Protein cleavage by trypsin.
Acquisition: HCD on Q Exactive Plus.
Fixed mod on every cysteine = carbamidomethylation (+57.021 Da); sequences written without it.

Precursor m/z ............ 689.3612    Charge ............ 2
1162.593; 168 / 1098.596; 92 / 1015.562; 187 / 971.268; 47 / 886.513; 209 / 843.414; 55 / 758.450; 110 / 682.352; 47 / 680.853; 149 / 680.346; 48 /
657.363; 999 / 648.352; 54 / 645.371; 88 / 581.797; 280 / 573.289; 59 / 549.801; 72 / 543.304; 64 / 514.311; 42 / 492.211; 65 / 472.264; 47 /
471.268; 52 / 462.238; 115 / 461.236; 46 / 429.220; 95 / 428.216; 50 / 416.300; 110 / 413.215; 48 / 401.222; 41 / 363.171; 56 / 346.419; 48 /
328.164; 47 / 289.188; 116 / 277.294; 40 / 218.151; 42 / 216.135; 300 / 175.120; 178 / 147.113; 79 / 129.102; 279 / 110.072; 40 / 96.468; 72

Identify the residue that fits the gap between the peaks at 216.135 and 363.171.
The distance between the peaks is 147.036, which fits the residue mass of methionine (M) with oxidation, 147.035.

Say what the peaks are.
y1 (175.120), y3 (416.300), y5 (645.371), y6 (758.450), y8 (886.513), y9 (1015.562), y10 (1162.593), y10++ (581.797), b2 (216.135), b3 (363.171), b4 (492.211), y10-CH4SO (1098.596), y10-CH4SO++ (549.801), y10-NH3++ (573.289), b4-CH4SO (428.216), precursor-CH4SO++ (657.363), precursor-NH3++ (680.853)

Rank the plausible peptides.
SKM[Oxidation]EGAINDIKR
Certainty: 0.99